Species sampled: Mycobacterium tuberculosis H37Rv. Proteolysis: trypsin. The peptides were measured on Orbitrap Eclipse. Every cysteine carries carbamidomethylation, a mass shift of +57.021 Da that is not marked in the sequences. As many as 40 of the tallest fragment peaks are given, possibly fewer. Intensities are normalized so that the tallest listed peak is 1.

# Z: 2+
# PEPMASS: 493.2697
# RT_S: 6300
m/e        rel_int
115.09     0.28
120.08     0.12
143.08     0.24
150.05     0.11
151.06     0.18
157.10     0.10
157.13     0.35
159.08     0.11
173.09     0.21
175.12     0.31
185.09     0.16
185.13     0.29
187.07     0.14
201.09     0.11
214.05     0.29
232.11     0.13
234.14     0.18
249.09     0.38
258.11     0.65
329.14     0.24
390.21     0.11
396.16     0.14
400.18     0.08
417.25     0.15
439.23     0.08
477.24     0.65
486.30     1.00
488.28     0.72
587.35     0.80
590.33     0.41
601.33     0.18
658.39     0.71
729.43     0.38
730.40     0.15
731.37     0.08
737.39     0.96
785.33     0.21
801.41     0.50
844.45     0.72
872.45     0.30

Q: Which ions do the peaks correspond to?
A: 157.13 [a2] | 175.12 [y1] | 185.13 [b2] | 486.30 [y4] | 601.33 [y5] | 801.41 [y7] | 872.45 [y8]

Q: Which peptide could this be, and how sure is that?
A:
#1 LAAEDPTLR, very strong
Likely also present: AADAAVALER [z=2] - 143.08 [b2] | 258.11 [b3] | 329.14 [b4] | 400.18 [b5] | 417.25 [y3] | 488.28 [y4] | 587.35 [y5] | 658.39 [y6] | 729.43 [y7] | 844.45 [y8]